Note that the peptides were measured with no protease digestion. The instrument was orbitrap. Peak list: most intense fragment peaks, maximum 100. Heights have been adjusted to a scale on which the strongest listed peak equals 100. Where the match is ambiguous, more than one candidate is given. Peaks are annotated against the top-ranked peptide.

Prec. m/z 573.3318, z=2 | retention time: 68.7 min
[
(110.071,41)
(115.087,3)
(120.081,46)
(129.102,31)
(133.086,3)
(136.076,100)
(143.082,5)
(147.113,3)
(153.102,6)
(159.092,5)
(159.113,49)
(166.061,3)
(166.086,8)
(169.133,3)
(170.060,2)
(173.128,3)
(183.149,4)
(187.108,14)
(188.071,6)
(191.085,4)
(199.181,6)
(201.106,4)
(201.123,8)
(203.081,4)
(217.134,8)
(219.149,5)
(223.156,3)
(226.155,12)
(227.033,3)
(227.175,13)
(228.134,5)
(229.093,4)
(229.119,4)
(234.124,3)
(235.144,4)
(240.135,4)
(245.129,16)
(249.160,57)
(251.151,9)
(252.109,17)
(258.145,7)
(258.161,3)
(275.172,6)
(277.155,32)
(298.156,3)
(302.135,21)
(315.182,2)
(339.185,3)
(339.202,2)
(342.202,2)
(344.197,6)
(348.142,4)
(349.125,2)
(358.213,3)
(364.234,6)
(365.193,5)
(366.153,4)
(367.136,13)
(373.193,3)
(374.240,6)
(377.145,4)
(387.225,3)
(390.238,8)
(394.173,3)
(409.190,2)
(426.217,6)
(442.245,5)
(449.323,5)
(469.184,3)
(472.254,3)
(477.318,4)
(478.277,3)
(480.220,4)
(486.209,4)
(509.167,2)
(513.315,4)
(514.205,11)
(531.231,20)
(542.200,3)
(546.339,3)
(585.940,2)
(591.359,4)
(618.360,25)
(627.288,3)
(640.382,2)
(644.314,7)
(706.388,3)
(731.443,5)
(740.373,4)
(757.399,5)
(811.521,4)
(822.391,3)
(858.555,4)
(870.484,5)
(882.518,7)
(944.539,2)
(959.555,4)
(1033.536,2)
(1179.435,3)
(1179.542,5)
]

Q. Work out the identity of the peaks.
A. 147.113 = y1 +K; 275.172 = y2 +Q; 374.240 = y3 +V; 618.360 = y5 +PF; 731.443 = y6 +L; 959.555 = y8 +DL; 187.108 = b2 +SV; 302.135 = b3 +D; 129.102 = y1-H2O; 258.145 = y2-NH3; 159.113 = a2; 342.202 = DLL internal; 344.197 = PFV internal; 358.213 = LPF internal; 472.254 = PFVQ internal; 120.081 = immonium F

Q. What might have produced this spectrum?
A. SVDLLPFVQK
Probability: 99%

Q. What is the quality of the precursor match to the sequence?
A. Since the calculated m/z is 573.3319, the error works out to -0.1 ppm.

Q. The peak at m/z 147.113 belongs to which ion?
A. At m/z 147.113: y1, corresponding to the last residue (K), charge 1+.

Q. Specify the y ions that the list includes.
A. y1, y2, y3, y5, y6 and y8.